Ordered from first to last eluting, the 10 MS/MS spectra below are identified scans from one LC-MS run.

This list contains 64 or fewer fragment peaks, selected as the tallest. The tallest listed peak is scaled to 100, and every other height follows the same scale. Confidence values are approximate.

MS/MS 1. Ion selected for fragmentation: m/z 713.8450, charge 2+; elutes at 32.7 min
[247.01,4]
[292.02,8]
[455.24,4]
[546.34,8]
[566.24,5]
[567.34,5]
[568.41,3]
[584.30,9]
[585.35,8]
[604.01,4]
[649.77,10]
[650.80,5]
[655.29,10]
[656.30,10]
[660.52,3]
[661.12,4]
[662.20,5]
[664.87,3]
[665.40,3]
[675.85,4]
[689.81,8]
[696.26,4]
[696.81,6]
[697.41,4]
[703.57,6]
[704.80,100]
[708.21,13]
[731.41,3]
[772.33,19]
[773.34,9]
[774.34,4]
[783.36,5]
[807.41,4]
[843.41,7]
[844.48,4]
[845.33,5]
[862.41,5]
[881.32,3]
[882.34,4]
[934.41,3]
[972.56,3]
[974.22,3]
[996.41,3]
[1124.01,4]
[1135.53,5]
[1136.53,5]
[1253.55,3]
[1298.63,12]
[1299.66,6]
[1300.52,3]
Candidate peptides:
* KYYEAPENQER 99%
Molecular formula: C62H91N17O22 | Mass error: +16.1 ppm | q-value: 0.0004 | Organism: Desulfococcus multivorans | Residues whose order the peaks leave open: P6-E7, N8-R11
Marked peaks: 455.24 = b3, 546.34 = y4, 566.24 = b4-H2O, 584.30 = b4, 649.77 = y10++, 655.29 = b5, 704.80 = p-H2O++, 772.33 = y6, 773.34 = y6 13C, 843.41 = y7, 844.48 = y7 13C, 881.32 = b7, 972.56 = y8, 1135.53 = y9, 1136.53 = y9 13C, 1298.63 = y10, 1299.66 = y10 13C

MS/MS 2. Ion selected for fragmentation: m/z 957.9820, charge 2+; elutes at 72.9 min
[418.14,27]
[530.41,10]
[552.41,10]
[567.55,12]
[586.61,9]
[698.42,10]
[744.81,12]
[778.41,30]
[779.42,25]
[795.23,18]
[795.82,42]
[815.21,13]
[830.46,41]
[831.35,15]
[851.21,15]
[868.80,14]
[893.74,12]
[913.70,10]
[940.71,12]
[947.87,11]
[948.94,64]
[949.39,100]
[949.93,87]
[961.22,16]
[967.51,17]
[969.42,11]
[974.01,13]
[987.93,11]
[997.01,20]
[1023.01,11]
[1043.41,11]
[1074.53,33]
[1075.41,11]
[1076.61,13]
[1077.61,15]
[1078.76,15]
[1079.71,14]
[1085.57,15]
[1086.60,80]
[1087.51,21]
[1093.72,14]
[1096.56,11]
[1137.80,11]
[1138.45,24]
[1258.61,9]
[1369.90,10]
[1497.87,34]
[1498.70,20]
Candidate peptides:
* IVITC(cam)AGDHGIC(cam)AEGVSR 90%
Molecular formula: C78H131N25O27S2 | Mass error: +21.2 ppm | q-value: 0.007 | Organism: Desulfococcus multivorans | Residues whose order the peaks leave open: I1-I3, C5-D8, G10-I11, C12-E14, G15-R18
Marked peaks: 418.14 = y4, 698.42 = b7-NH3, 744.81 = y14++, 778.41 = y7, 795.82 = y15++, 830.46 = b8, 831.35 = b8 13C, 949.39 = p-H2O++, 949.93 = p-NH3++, 967.51 = b9, 1085.57 = y10, 1497.87 = b14, 1498.70 = b14 13C

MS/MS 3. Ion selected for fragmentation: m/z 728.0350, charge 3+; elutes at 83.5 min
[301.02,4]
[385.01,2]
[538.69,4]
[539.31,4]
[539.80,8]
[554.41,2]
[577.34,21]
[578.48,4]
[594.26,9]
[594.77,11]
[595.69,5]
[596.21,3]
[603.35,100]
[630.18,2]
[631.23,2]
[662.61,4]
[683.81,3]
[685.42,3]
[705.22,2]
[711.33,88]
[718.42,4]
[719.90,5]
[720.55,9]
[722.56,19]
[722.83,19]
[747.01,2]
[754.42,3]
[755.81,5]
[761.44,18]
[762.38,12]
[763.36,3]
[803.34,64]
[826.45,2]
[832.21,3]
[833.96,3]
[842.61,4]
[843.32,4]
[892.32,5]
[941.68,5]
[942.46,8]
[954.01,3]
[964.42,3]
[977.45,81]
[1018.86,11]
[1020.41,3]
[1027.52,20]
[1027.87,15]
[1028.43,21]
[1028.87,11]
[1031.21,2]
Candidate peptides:
* KGDVVFDTDERPMDTSLEK 99%
Molecular formula: C92H148N24O35S | Mass error: +26.2 ppm | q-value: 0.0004 | Organism: Desulfococcus multivorans | Residues whose order the peaks leave open: G2-D3, F6-D7, T8-D9, R11-D14, T15-L17, E18-K19
Marked peaks: 301.02 = b3, 538.69 = y9++, 577.34 = y5, 578.48 = y5 13C, 594.26 = y10-H2O++, 603.35 = y10++, 711.33 = y12++, 761.44 = b7, 803.34 = b14++, 842.61 = y14++, 941.68 = y16++, 954.01 = b17++, 977.45 = b9, 1018.86 = b18++ or y18-H2O++, 1027.52 = y18++

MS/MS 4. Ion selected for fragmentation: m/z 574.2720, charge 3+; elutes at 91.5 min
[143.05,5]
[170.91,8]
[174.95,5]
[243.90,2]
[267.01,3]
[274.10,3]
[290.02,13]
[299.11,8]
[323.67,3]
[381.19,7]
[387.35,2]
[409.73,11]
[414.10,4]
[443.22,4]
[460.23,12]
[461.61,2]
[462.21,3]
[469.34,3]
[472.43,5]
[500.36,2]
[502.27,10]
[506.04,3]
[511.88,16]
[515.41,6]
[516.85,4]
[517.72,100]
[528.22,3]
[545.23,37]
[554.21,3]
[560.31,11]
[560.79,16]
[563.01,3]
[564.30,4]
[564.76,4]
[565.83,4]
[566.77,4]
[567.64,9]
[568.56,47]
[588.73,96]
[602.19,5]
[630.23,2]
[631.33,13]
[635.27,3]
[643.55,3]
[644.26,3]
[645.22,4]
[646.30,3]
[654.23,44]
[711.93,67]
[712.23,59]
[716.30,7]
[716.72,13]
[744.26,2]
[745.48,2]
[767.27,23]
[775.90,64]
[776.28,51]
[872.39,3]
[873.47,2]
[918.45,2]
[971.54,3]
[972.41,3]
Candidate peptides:
* GLQDMGSITGDLKDDR 99%
Molecular formula: C69H117N21O28S | Mass error: -9.1 ppm | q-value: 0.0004 | Organism: Desulfococcus multivorans | Residues whose order the peaks leave open: G1-L2, G10-D14
Marked peaks: 143.05 = a2, 170.91 = b2, 174.95 = y1, 290.02 = y2, 299.11 = b3, 409.73 = y7++, 414.10 = b4, 460.23 = y8++, 511.88 = y14-H2O+++ or y14-NH3+++, 516.85 = y9++, 517.72 = y14+++, 528.22 = b5-NH3, 545.23 = b5, 560.31 = y10++, 568.56 = p-H2O+++, 588.73 = y11++, 602.19 = b6, 654.23 = y12++, 711.93 = y13++, 716.72 = b14++, 744.26 = y6-NH3, 767.27 = y14-NH3++ or y14-H2O++, 775.90 = y14++

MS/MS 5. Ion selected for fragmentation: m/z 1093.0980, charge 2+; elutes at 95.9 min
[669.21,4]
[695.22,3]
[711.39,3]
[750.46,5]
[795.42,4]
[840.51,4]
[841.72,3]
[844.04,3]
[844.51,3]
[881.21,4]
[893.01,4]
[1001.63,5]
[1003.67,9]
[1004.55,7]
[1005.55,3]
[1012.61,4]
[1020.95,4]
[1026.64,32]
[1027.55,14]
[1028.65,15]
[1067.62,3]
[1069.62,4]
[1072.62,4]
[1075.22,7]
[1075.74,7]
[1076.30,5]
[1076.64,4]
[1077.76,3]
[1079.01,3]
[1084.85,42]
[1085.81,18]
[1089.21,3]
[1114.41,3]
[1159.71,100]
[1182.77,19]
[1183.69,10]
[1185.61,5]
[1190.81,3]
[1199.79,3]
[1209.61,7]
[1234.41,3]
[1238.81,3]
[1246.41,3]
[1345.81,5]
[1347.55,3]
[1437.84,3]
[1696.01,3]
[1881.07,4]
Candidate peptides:
* GQSLILVEADRPGVSATSVGTK 90%
Molecular formula: C93H161N27O33 | Mass error: +2.9 ppm | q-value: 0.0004 | Organism: Desulfococcus multivorans | Residues whose order the peaks leave open: G1-I5, L6-V7, A9-D10, P12-V14, S15-V19, G20-K22
Marked peaks: 711.39 = b7, 750.46 = y8, 840.51 = b8, 844.04 = y17++, 1003.67 = y11, 1004.55 = y11 13C, 1026.64 = b10, 1027.55 = b10 13C, 1159.71 = y12, 1182.77 = b11, 1183.69 = b11 13C, 1345.81 = y14, 1881.07 = b19

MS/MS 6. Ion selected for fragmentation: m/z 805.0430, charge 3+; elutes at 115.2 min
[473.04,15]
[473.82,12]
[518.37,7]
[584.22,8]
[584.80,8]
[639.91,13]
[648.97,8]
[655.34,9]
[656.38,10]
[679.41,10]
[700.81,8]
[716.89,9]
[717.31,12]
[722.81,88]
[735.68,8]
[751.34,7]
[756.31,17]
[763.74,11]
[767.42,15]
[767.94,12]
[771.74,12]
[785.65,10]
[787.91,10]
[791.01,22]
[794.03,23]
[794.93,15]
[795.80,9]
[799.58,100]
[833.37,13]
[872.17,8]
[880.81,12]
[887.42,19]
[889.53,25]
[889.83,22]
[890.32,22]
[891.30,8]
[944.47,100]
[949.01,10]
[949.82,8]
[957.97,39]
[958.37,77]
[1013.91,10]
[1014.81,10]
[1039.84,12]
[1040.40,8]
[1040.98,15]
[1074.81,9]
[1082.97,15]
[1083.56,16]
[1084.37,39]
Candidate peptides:
* TFSYHNMSMEQIGMTHETLR 90%
Molecular formula: C102H157N29O33S3 | Mass error: +17.0 ppm | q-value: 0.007 | Organism: Desulfococcus multivorans | Residues whose order the peaks leave open: T1-F2, N6-I12, E17-R20
Marked peaks: 518.37 = y4, 648.97 = y11-H2O++, 655.34 = y5, 735.68 = b12++, 756.31 = y6, 763.74 = b13++, 887.42 = y7, 889.53 = y15++, 944.47 = y8, 958.37 = y16++, 1039.84 = y17++, 1082.97 = y18++

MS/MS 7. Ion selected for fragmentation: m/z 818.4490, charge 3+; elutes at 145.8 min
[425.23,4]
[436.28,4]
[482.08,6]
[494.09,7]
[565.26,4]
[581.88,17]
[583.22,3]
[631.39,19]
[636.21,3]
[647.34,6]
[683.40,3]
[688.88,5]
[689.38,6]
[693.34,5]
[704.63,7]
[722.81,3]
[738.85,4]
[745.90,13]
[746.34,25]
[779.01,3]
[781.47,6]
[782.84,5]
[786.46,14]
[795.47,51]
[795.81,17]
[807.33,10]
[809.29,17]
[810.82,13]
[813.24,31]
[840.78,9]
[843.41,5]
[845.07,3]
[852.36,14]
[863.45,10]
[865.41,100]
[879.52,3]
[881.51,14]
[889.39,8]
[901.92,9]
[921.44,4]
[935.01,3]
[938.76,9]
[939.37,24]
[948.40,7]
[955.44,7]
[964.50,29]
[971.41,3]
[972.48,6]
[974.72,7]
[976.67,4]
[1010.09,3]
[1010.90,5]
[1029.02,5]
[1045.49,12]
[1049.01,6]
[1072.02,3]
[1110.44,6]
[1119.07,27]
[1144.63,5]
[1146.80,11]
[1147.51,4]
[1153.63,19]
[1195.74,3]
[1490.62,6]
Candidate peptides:
* VGLNLRPELVAVNDVNGDAAAFAK 99%
Molecular formula: C108H177N31O34 | Mass error: +7.2 ppm | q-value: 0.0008 | Organism: Desulfococcus multivorans | Residues whose order the peaks leave open: V1-E8, L9-A11, N13-D14, N16-G17, A23-K24
Marked peaks: 436.28 = y4, 581.88 = b11++, 631.39 = b12++, 693.34 = y7, 746.34 = b14++, 786.46 = b15-H2O++, 795.47 = b15++, 813.24 = p-NH3+++, 852.36 = y17++ or b16++, 879.52 = b8, 938.76 = b18++, 964.50 = a9, 1045.49 = b21++, 1119.07 = b22++, 1144.63 = b11-H2O

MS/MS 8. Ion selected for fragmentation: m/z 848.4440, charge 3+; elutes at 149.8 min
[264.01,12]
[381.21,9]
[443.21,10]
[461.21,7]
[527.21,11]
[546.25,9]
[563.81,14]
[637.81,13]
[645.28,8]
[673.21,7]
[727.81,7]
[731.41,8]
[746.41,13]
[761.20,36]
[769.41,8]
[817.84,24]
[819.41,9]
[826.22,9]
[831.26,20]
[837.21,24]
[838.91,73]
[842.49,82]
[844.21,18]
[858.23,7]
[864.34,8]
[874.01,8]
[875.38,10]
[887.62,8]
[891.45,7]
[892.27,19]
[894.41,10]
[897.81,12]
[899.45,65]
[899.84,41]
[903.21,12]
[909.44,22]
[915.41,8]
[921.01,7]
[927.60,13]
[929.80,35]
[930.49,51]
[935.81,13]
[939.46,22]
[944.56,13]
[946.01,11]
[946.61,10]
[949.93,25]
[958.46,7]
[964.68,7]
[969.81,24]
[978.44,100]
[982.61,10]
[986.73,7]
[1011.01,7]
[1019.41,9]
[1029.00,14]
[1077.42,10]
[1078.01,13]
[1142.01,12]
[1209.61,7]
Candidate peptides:
* FLEVVGTYNPLPDPAEVNLKGDR 90%
Molecular formula: C115H179N29O36 | Mass error: +1.3 ppm | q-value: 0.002 | Organism: Desulfococcus multivorans | Residues whose order the peaks leave open: F1-L2, V4-G6, P10-A15, E16-R23
Marked peaks: 461.21 = a4, 645.28 = b6, 746.41 = b7, 761.20 = y14++, 817.84 = y15++, 842.49 = p-H2O+++, 891.45 = b8-H2O, 899.45 = y16++, 909.44 = b8, 930.49 = y8, 949.93 = y17++, 978.44 = y18++ or b18++, 1078.01 = y20++, 1142.01 = y21++

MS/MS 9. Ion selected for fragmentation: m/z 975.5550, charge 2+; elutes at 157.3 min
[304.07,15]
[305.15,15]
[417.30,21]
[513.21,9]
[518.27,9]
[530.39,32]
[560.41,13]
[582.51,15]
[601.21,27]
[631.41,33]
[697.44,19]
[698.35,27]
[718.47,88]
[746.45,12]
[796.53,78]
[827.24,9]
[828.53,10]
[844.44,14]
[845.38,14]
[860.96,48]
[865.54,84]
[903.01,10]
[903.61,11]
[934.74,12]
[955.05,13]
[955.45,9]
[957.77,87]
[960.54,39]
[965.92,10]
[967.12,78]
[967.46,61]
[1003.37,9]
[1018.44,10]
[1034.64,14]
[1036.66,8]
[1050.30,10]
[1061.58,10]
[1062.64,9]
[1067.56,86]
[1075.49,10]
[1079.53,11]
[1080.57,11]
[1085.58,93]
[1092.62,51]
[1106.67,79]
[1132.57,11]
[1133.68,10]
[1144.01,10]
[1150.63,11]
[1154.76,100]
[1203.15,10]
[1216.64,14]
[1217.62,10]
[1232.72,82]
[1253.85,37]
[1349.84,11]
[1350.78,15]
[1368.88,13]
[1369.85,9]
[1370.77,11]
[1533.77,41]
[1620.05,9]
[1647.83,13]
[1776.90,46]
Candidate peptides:
* KVLAAVDVPVIVWGTASPK 90%
Molecular formula: C92H152N22O24 | Mass error: -20.3 ppm | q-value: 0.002 | Organism: Desulfococcus multivorans | Residues whose order the peaks leave open: K1-V6, P9-I11, G14-A16, S17-K19
Marked peaks: 560.41 = y6, 582.51 = b6, 697.44 = b7, 746.45 = y7, 796.53 = b8, 828.53 = y8-NH3, 845.38 = y8, 967.46 = p-NH3++, 1154.76 = y11, 1253.85 = y12, 1350.78 = y13-H2O, 1368.88 = y13, 1369.85 = y13 13C, 1620.05 = b16

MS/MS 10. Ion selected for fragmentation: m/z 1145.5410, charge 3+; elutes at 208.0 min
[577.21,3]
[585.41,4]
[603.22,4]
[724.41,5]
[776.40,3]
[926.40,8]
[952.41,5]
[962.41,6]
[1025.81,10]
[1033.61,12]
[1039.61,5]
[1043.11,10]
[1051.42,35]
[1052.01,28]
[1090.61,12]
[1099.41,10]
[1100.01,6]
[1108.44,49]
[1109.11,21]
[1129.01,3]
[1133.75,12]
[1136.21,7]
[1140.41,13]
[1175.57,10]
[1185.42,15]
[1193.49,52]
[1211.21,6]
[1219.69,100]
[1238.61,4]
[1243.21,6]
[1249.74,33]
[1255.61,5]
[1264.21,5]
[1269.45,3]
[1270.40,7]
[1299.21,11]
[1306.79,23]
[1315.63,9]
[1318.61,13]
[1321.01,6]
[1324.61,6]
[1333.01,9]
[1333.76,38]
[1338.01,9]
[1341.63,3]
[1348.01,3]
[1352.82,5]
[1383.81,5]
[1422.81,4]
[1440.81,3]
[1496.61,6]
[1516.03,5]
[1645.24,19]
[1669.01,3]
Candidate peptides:
* SPAGIFAEYLGLNPQPTFYVETLC(cam)SSSSTGLK 90%
Molecular formula: C155H236N36O50S | Mass error: -21.5 ppm | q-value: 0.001 | Organism: Desulfococcus multivorans | Residues whose order the peaks leave open: S1-Y9, G11-L12, P14-F18, Y19-V20, C24-L31
Marked peaks: 926.40 = y9, 952.41 = b18++, 1039.61 = y10, 1051.42 = y19++, 1108.44 = y20++, 1140.41 = y11, 1193.49 = y22++, 1219.69 = b12, 1249.74 = y23++, 1269.45 = y12, 1315.63 = b13-H2O, 1333.76 = b13, 1645.24 = b31++

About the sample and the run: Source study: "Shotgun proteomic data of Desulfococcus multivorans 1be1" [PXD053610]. This one is from Desulfococcus multivorans DSM 2059. Proteogenomic study of how Desulfobacteraceae sulfate-reducing bacteria achieve nutritional versatility. Desulfococcus multivorans 1be1 was grown on many single substrates (17 conditions), and whole-cell soluble proteomes from three biological replicates per substrate were profiled by shotgun LC-MS/MS to find substrate-specific and constitutive proteins. Sample conditions: strain: 1be1 (DSM 2059); material: cells; extract: whole-cell lysate, tryptic digest (soluble proteins, shotgun). The protease used was trypsin. Measurements were performed with Bruker Daltonics amaZon series as the instrument. Fragment masses are of low resolution, good to about 0.5 m/z.